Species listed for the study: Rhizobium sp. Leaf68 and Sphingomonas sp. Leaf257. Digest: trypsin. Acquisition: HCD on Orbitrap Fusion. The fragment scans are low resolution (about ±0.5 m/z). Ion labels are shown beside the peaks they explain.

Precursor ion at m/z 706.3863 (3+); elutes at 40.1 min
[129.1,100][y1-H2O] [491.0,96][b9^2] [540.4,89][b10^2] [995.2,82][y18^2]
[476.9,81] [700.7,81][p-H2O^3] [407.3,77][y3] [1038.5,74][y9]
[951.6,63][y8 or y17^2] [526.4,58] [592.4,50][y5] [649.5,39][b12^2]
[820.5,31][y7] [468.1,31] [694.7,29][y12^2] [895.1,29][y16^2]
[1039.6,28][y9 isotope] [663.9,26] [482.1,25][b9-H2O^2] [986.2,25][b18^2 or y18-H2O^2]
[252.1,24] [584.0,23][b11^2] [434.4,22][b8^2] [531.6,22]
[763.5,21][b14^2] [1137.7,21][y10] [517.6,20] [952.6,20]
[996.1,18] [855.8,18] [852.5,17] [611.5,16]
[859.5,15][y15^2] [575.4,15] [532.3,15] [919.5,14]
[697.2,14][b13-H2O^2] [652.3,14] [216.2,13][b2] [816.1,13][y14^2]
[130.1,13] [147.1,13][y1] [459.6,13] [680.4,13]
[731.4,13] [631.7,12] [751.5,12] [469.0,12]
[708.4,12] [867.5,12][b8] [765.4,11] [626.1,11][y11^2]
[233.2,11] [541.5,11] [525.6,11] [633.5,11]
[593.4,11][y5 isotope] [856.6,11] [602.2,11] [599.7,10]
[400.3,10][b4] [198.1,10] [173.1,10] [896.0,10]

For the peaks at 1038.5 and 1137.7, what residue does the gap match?
The gap comes to 99.2. The residue that fits is valine (V), residue mass 99.1.

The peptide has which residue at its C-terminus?
Lysine [K].

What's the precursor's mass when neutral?
The neutral mass is 2116.137 Da, from (m/z − 1.00728) × 3.

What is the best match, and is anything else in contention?
KSLASKDHIVSMIDGKPYK [99%]

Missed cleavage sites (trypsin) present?
2 found, after K1 and K6.

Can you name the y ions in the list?
y1, y3, y5, y7, y9, y10, y11, y12, y14, y15, y16 and y18.

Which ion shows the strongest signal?
The signal at m/z 129.1 is annotated y1-H2O: the last residue (K), charge 1+ after loss of water.

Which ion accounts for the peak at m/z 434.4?
At m/z 434.4 the ion is b8^2, which denotes the first 8 residues (KSLASKDH), charge 2+.